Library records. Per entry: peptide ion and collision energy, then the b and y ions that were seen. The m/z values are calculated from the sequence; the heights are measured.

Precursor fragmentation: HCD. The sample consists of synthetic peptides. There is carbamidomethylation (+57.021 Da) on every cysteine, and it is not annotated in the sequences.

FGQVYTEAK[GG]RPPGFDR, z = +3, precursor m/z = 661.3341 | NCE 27
175.119	6	y1+
205.097	5	b2+
333.156	31	b3+
422.725	3	y7++
432.224	6	b4+
543.794	2	y8++
579.312	10	y9++
595.287	3	b5+
643.834	10	y10++
688.341	6	y6+
694.357	39	y11++
775.889	100	y12++
825.423	53	y13++
889.453	6	y14++
917.963	18	y15++

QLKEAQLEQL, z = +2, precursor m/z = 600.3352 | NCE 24
132.102	37	y1+
242.150	73	b2+
260.160	95	y2+
389.203	19	y3+
406.237	10	b7++
470.759	58	b8++
502.287	16	y4+
570.325	24	b5+
698.383	26	b6+
811.467	35	b7+
940.510	100	b8+
958.520	19	y8+

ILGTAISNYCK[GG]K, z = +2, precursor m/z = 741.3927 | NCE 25
147.113	2	y1+
227.175	27	b2+
284.197	11	b3+
385.245	10	b4+
389.251	11	y2+
456.282	32	b5+
457.213	1	y6++
513.755	5	y7++
549.281	20	y3+
569.366	15	b6+
599.798	7	y9++
628.309	44	y10++
684.851	35	y11++
712.345	18	y4+
770.441	2	b8+
826.388	24	y5+
913.420	100	y6+
933.504	3	b9+
1026.504	46	y7+
1097.541	32	y8+
1198.589	9	y9+
1255.610	49	y10+
1368.694	3	y11+

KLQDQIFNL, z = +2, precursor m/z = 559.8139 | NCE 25
132.102	15	y1+
242.186	3	b2+
246.145	52	y2+
307.169	3	b5++
363.711	6	b6++
370.245	13	b3+
393.213	17	y3+
437.245	10	b7++
485.272	7	b4+
494.267	11	b8++
506.297	3	y4+
613.330	21	b5+
726.414	100	b6+
749.383	1	y6+
873.483	76	b7+
987.526	30	b8+

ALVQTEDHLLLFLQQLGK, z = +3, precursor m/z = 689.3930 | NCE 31
147.113	8	y1+
185.128	100	b2+
204.134	29	y2+
284.197	17	b3+
317.218	20	y3+
412.255	3	b4+
417.248	3	y7++
445.277	16	y4+
447.719	7	b8++
504.261	4	b9++
513.303	2	b5+
560.803	2	b10++
573.336	23	y5+
655.403	7	y11++
686.420	35	y6+
712.917	4	y12++
777.438	4	y13++
827.962	43	y14++
833.488	46	y7+
875.480	5	b15++
891.991	31	y15++
894.432	6	b8+
941.525	60	y16++
946.572	35	y8+
998.067	2	y17++
1007.516	10	b9+
1059.656	24	y9+
1120.600	10	b10+
1172.740	9	y10+
1233.684	6	b11+
1309.799	5	y11+
1380.752	2	b12+
1424.826	2	y12+

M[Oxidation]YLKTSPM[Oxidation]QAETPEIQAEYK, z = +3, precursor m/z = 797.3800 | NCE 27
147.113	6	y1+
310.176	15	y2+
311.106	16	b2+
424.190	20	b3+
489.251	28	y8++
492.730	11	b8++
510.256	11	y4+
539.774	13	y9++
556.759	25	b9++
592.278	20	b10++
638.314	7	y5+
653.333	5	b5+
656.799	7	b11++
707.323	9	b12++
740.365	20	b6+
977.494	100	y8+
984.453	14	b8+
1078.542	36	y9+
1207.584	37	y10+
1278.621	13	y11+

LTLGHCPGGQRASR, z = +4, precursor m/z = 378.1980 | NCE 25
175.119	3	y1+
215.139	20	b2+
276.819	3	y8+++
309.178	1	y5++
330.163	2	y9+++
333.188	2	y3+
337.688	1	y6++
366.199	6	y7++
375.849	69	y10+++
394.856	80	y11+++
414.725	90	y8++
432.551	100	y12+++
466.234	100	y13+++
494.741	88	y9++
563.270	18	y10++
591.781	98	y11++
648.323	3	y12++

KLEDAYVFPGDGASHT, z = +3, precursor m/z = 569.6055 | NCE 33
242.186	2	b2+
257.124	17	y2+
344.156	13	y3+
371.162	100	y8++
371.229	4	b3+
415.194	3	y4+
444.696	10	y9++
472.215	17	y5+
486.256	5	b4+
557.293	15	b5+
587.242	11	y6+
644.263	37	y7+
720.356	48	b6+
741.316	78	y8+
819.425	59	b7+
888.385	5	y9+
966.493	12	b8+

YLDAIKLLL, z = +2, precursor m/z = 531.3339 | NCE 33
132.102	48	y1+
245.186	23	y2+
277.155	87	b2+
358.270	4	y3+
392.182	56	b3+
409.245	4	b7++
463.219	38	b4+
486.365	87	y4+
576.303	23	b5+
599.449	29	y5+
670.486	27	y6+
704.398	8	b6+
785.513	100	y7+
817.482	48	b7+
898.597	19	y8+
930.566	13	b8+

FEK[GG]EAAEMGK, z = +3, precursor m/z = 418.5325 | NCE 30
147.113	38	y1+
168.091	2	y3++
204.134	93	y2+
232.612	1	y4++
260.132	4	b3++
268.131	6	y5++
277.118	36	b2+
324.653	1	b4++
335.175	100	y3+
360.172	2	b5++
464.217	64	y4+
489.240	11	y8++
519.256	11	b3+
535.254	80	y5+
606.292	53	y6+
648.299	5	b4+
719.336	7	b5+
735.334	28	y7+
790.373	2	b6+
919.416	2	b7+

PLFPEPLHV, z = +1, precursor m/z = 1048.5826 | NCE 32
211.144	24	b2+
255.145	64	y2+
358.213	21	b3+
368.229	6	y3+
455.265	6	b4+
465.282	100	y4+
584.308	21	b5+
594.325	5	y5+
681.361	7	b6+
691.377	90	y6+
794.445	15	b7+
838.446	26	y7+
931.504	37	b8+
951.530	4	y8+

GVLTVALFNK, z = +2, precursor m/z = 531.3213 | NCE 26
147.113	3	y1+
157.097	24	b2+
261.156	11	y2+
270.181	21	b3+
346.211	3	y6++
371.229	16	b4+
396.734	2	y7++
408.224	19	y3+
453.276	17	y8++
470.297	2	b5+
521.308	21	y4+
541.334	2	b6+
592.345	70	y5+
654.419	1	b7+
691.414	65	y6+
792.461	100	y7+
905.545	51	y8+

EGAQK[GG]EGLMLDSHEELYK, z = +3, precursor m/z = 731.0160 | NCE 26
147.113	30	y1+
187.071	13	b2+
258.108	6	b3+
310.176	24	y2+
386.167	9	b4+
409.706	11	y6++
423.260	11	y3+
453.222	43	y7++
510.735	15	y8++
552.303	10	y4+
567.277	39	y9++
628.305	19	b5+
632.798	43	y10++
681.345	29	y5+
687.322	60	b12++
689.340	10	y11++
717.850	89	y12++
757.348	8	b6+
782.372	100	y13++
814.369	5	b7+
818.404	21	y6+
820.373	4	b14++
884.894	7	b15++
903.441	95	y14++
905.436	33	y7+
927.453	21	b8+
941.436	16	b16++
967.470	18	y15++
1002.988	9	y16++
1020.463	68	y8+
1022.968	10	b17++
1031.499	6	y17++
1058.494	13	b9+
1133.547	44	y9+
1264.588	17	y10+
1434.693	4	y12+

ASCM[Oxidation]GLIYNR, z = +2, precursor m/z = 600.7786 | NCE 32
159.076	6	b2+
175.119	34	y1+
289.162	16	y2+
319.107	7	b3+
452.225	59	y3+
521.744	17	y8++
565.309	55	y4+
636.248	3	b6+
678.393	20	y5+
735.415	100	y6+
882.450	36	y7+
1042.481	6	y8+